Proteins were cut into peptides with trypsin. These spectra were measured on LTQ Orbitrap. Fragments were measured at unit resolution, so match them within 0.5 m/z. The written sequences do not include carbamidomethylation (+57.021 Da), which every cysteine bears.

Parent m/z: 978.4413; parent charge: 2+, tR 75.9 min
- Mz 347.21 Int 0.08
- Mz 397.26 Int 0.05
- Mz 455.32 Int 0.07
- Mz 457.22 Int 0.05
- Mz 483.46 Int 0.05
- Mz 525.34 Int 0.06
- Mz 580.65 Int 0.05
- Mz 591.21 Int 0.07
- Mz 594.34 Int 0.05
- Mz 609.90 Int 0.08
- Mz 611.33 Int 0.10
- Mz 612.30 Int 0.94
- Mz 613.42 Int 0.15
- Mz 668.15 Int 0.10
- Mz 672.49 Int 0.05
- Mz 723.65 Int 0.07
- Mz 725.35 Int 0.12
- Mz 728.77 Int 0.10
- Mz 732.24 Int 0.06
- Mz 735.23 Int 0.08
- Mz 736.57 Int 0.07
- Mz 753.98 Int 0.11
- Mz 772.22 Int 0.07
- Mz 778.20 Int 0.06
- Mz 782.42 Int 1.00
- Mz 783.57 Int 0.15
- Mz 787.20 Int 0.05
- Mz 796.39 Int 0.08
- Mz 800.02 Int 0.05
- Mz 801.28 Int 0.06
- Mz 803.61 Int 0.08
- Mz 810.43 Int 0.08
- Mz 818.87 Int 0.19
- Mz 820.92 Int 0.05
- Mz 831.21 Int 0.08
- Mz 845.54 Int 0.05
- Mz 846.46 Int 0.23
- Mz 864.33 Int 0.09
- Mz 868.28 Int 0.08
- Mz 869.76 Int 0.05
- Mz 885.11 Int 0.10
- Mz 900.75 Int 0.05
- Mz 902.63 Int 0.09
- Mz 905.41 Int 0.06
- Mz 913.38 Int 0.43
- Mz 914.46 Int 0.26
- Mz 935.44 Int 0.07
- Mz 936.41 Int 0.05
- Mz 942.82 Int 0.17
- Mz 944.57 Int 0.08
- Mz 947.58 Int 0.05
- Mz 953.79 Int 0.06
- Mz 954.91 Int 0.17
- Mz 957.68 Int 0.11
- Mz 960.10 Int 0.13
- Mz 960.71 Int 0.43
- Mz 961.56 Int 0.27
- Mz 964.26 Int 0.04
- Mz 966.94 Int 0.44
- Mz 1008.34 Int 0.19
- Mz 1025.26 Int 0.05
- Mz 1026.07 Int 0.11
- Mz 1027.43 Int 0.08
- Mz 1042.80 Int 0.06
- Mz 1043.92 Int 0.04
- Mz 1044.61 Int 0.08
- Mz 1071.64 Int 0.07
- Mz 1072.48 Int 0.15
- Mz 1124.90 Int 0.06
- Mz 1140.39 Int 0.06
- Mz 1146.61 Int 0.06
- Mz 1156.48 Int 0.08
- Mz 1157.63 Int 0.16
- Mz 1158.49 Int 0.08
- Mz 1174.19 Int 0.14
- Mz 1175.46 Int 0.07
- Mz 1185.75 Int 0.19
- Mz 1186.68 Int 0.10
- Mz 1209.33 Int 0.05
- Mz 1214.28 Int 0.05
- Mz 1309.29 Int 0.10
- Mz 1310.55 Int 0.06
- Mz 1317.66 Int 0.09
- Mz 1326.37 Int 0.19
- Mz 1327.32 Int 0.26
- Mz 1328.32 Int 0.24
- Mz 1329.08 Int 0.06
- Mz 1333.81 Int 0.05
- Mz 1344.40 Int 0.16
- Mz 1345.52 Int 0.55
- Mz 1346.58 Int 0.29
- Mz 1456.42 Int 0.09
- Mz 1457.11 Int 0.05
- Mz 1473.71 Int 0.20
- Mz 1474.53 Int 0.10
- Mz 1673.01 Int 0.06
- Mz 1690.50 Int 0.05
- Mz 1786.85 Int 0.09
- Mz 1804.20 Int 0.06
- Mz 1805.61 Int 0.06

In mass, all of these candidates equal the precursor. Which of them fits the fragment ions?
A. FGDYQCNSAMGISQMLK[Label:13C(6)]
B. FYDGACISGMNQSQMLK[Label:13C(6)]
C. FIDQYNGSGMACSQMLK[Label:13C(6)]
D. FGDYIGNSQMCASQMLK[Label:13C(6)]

A, which is FGDYQCNSAMGISQMLK[Label:13C(6)]. Matched ions (b and y): 19 for A, 10 for B, 8 for C and 9 for D.

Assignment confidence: 99%
Fragment assignments: y3 at 397.26, y4 at 525.34, y5 at 612.30, y6 at 725.35, y7 at 782.42, y8 at 913.38, y8(2+) at 457.22, y10 at 1071.64, y11 at 1185.75, y12 at 1345.52, y13 at 1473.71, y14(2+) at 818.87, b5 at 611.33, b7 at 885.11, b10 at 1174.19, b12 at 1344.40, b15 at 1690.50, b6-17 at 753.98, b7-17 at 868.28, b9-18 at 1025.26, b10-18 at 1156.48, b11-17 at 1214.28, b12-18 at 1326.37, y5 iso1 at 613.42, y7 iso1 at 783.57, y8 iso1 at 914.46, y11 iso1 at 1186.68, y12 iso1 at 1346.58, y13 iso1 at 1474.53